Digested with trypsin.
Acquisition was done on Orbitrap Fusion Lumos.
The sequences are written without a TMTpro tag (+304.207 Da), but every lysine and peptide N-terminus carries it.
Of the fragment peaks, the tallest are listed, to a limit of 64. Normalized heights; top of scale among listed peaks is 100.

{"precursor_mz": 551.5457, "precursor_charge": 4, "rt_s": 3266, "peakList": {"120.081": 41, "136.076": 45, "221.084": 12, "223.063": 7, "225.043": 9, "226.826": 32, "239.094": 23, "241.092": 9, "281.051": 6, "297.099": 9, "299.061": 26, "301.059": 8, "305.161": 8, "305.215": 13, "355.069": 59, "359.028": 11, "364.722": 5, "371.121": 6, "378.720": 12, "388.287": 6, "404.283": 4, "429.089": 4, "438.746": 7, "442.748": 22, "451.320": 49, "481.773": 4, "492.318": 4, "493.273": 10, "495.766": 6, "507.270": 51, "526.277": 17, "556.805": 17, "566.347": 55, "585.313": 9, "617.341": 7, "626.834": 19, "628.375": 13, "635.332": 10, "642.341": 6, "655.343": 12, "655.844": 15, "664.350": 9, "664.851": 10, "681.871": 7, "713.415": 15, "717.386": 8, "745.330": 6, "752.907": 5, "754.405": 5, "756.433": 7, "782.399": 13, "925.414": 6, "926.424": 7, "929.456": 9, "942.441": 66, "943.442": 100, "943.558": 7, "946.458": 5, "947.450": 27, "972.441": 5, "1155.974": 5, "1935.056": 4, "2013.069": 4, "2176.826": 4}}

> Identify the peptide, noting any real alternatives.
VSHQQEVGTGYFDK, 0.99

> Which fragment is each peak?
[(120.081, "immonium F"), (136.076, "immonium Y"), (305.215, "tag ion"), (378.720, "b(4)^2+"), (404.283, "b(1)"), (438.746, "y(4)^2+"), (442.748, "b(5)^2+"), (451.320, "y(1)"), (507.270, "b(6)^2+"), (556.805, "b(7)^2+"), (566.347, "y(2)"), (585.313, "b(8)^2+"), (626.834, "b(9)-H2O^2+"), (628.375, "b(3)"), (655.343, "b(10)-H2O^2+"), (655.844, "b(10)-H2O^2+ isotope"), (664.350, "b(10)^2+"), (664.851, "b(10)^2+ isotope"), (713.415, "y(3)"), (756.433, "b(4)")]

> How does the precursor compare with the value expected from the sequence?
By calculation the m/z is 551.5464, which means an error of -1.3 ppm.